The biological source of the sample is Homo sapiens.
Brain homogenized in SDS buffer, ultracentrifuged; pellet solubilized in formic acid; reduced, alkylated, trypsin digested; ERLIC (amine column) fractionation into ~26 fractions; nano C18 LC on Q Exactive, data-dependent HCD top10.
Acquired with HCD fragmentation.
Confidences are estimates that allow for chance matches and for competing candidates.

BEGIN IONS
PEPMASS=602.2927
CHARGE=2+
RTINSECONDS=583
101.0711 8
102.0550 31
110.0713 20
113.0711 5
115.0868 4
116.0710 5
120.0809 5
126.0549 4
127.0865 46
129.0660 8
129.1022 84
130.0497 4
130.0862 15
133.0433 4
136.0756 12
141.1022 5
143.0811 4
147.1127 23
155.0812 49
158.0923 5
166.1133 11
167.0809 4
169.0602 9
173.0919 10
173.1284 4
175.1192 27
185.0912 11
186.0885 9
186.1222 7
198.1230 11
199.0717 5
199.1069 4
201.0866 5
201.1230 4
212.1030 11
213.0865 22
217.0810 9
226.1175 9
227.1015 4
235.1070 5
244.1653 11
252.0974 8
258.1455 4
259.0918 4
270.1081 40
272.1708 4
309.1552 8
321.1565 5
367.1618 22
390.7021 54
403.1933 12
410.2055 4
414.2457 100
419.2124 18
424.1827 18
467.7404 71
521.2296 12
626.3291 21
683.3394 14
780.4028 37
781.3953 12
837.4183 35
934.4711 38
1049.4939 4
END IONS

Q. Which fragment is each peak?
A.
- AA-CO internal, 115.0868
- a_2+, 127.0865
- AA internal, 143.0811
- b_2+, 155.0812
- y_1-NH3+, 158.0923
- y_1+, 175.1192
- PD-CO internal, 185.0912
- GPG internal, 212.1030
- PD internal, 213.0865
- b_3-H2O+, 252.0974
- b_3+, 270.1081
- PGPG internal, 309.1552
- b_4+, 367.1618
- y_8++, 390.7021
- y_9-H2O++, 410.2055
- y_4+, 414.2457
- y_9++, 419.2124
- b_5+, 424.1827
- y_10++, 467.7404
- b_6+, 521.2296
- y_6+, 626.3291
- y_7+, 683.3394
- y_8+, 780.4028
- y_9+, 837.4183
- y_10+, 934.4711
- y_11+, 1049.4939

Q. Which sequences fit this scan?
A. GPDPGPGPDPAAR (prob. 99%)

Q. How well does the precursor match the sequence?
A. Calculation gives m/z 602.2913, hence an error of +2.4 ppm.

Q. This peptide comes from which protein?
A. E3 ubiquitin-protein ligase TRIM65 (TRIM65, Q6PJ69), residues 82 to 94.

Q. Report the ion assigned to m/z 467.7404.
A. m/z 467.7404 corresponds to y_10++, i.e. the last 10 residues (PGPGPDPAAR), charge 2+.

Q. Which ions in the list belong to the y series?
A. y1, y4, y6, y7, y8, y9, y10 and y11.